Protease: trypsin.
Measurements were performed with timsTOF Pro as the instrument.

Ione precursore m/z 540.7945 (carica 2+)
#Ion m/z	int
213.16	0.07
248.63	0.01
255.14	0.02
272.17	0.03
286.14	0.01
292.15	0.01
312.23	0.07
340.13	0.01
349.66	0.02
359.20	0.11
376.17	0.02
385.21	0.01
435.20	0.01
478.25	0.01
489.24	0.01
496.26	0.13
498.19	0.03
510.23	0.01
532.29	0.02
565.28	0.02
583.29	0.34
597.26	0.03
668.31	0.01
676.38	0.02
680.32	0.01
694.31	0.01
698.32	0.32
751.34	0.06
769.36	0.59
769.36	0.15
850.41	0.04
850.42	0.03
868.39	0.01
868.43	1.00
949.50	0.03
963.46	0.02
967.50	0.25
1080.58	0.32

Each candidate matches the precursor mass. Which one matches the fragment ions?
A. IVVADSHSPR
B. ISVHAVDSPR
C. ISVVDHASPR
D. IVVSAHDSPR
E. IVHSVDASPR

Answer: A (IVVADSHSPR). The number of matched b and y ions is 12 for A, 3 for B, 3 for C, 7 for D and 5 for E.

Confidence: firm, 99%
Assigned peaks: b2 213.16 | y2-NH3 255.14 | y2 272.17 | VAD internal 286.14 | y5^2 292.15 | b3 312.23 | DSH internal 340.13 | y6^2 349.66 | y3 359.20 | y7-H2O^2 376.17 | VVAD internal 385.21 | y4-H2O 478.25 | y4 496.26 | y5-H2O 565.28 | y5 583.29 | y6-H2O 680.32 | y6 698.32 | y7-H2O 751.34 | y7 769.36 | y8-H2O 850.42 | y8 868.43 | y9-H2O 949.50 | y9 967.50 | precursor 1080.58